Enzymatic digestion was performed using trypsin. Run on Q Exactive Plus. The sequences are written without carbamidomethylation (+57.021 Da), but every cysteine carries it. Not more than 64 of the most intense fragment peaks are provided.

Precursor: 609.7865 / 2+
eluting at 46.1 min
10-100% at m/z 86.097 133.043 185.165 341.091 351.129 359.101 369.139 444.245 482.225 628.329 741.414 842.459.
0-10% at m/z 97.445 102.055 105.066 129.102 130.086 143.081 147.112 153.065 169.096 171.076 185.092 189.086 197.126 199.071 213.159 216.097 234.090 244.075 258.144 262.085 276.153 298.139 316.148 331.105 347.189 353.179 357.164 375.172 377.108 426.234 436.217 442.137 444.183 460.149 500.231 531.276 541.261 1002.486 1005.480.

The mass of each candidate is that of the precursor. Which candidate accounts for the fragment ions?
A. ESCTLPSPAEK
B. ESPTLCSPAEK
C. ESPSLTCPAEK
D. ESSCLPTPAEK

A, peptide ESCTLPSPAEK. A count of matched b and y ions gives 10 for A, 6 for B, 5 for C and 5 for D.

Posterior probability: 0.99
Assigned peaks:
ion	m/z
imm. L/I	86.097
a1	102.055
y1-H2O	129.102
y1-NH3	130.086
imm. C(cam)	133.043
y1	147.112
int. PA	169.096
int. PS	185.092
a2	189.086
b2-H2O	199.071
int. CT-CO	234.090
int. CT-H2O	244.075
y2-H2O	258.144
int. CT	262.085
y2	276.153
int. PAE	298.139
y3	347.189
int. PSPA	353.179
b3-H2O	359.101
int. CTL	375.172
b3	377.108
y4-H2O	426.234
y4	444.245
b4-H2O	460.149
int. PSPAE	482.225
y5	531.276
y6	628.329
y7	741.414
y8	842.459
y9	1002.486